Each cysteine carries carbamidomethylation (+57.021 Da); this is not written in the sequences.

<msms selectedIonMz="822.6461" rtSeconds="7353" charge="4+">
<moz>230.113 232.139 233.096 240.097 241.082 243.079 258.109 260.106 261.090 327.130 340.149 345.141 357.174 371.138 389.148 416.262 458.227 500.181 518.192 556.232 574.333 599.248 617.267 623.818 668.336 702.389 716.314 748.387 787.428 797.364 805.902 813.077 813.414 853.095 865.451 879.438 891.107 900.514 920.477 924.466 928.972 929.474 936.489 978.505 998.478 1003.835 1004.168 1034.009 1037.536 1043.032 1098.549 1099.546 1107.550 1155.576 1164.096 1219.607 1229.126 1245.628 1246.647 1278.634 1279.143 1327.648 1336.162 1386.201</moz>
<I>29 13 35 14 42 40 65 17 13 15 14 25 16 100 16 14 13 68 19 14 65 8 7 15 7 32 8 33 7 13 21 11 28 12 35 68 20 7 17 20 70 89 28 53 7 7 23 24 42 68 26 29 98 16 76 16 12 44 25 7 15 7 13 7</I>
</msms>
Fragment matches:
230.113,int(TQ)
232.139,y2
233.096,a2
240.097,int(QE-18)
243.079,b2-18
258.109,int(QE)
260.106,int(MQ)
261.090,b2
327.130,int(DTQ-18)
345.141,int(DTQ)
357.174,int(QEV)
371.138,b3-18
389.148,b3
416.262,y4
458.227,int(DTQL)
500.181,b4-18
518.192,b4
574.333,y6
599.248,b5-18
617.267,b5
702.389,y7
748.387,y14^2
805.902,y15^2
865.451,y8
879.438,y16^2
891.107,y24^3
928.972,y17^2
929.474,y17^2 isotope
936.489,y9
978.505,y18^2
1037.536,y10
1043.032,y19^2
1098.549,y20-18^2
1107.550,y20^2
1155.576,y21-17^2
1164.096,y21^2
1219.607,y22-17^2
1245.628,y12
1278.634,y23^2
1279.143,y23^2 isotope
1327.648,y24-17^2
1336.162,y24^2
Call: EMQEVDTQLEEVVFDHLHATAYQGTALGR
ID confidence: very high
Lower-ranked matches: -
Mods: none; Chemical formula: C142H219N39O49S; Calculated monoisotopic mass: 3286.5565 Da; Mass error: -0.4 ppm; Backbone bonds with an ion: 21 of 28; Protein: Mitochondrial-processing peptidase subunit beta (NEMVEDRAFT_v1g168160, A7S9Y6); Position in protein: 178-206; Precursor neutral mass: 3286.555 Da

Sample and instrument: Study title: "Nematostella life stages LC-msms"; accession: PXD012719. Species: Nematostella vectensis. The digesting enzyme was trypsin. The mass spectrometer used was Q Exactive, with HCD as the fragmentation method.